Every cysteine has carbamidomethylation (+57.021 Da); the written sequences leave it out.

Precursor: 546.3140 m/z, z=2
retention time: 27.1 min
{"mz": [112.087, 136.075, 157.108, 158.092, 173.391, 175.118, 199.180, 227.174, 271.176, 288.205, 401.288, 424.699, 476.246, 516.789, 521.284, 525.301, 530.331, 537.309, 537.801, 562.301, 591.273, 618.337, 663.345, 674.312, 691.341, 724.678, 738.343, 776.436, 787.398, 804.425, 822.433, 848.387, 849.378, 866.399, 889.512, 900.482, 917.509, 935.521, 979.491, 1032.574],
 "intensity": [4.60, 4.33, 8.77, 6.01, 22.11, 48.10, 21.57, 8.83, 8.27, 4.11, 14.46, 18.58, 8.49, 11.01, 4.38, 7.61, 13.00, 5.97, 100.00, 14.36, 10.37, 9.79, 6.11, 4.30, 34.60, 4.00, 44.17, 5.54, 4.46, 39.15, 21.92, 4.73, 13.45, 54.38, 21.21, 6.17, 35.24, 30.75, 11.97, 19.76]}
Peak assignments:
| m/z | ion |
|---|---|
| 112.087 | imm R-17 |
| 136.075 | imm Y |
| 157.108 | y1-18 |
| 158.092 | y1-17 |
| 175.118 | y1 |
| 271.176 | y2-17 |
| 288.205 | y2 |
| 401.288 | y3 |
| 530.331 | y4 |
| 537.309 | parent-18(2+) |
| 537.801 | parent-17(2+) |
| 562.301 | b4 |
| 663.345 | a5 |
| 674.312 | b5-17 |
| 691.341 | b5 |
| 776.436 | a6 |
| 787.398 | b6-17 |
| 804.425 | b6 |
| 822.433 | y6 |
| 889.512 | a7 |
| 900.482 | b7-17 |
| 917.509 | b7 |
| 935.521 | y7 |
First choice: RLYEELLR
ID confidence: firm, 99%
Error: -0.0 ppm; Matched intensity: 62%; Cleavages seen: 6 of 7; Residues whose order the peaks leave open: Y3-E4
Probably co-isolated: ILQFDETAR, 2+, precursor 546.79. Ions: b2 227.174, y4 476.246, y5 591.273, y6 738.343, y7 866.399, y8 979.491

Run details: Sample organism: Ferrimicrobium acidiphilum DSM 19497. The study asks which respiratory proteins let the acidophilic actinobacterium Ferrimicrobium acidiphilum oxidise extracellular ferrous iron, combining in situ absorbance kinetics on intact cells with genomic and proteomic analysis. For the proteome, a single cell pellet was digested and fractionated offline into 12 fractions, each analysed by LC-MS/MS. The sample: run type: fraction series; strain: DSM 19497; material: cells; fraction: basic reverse phase fraction 09. Proteins were digested with trypsin. For these measurements the instrument was Orbitrap Fusion and fragmentation was done by HCD.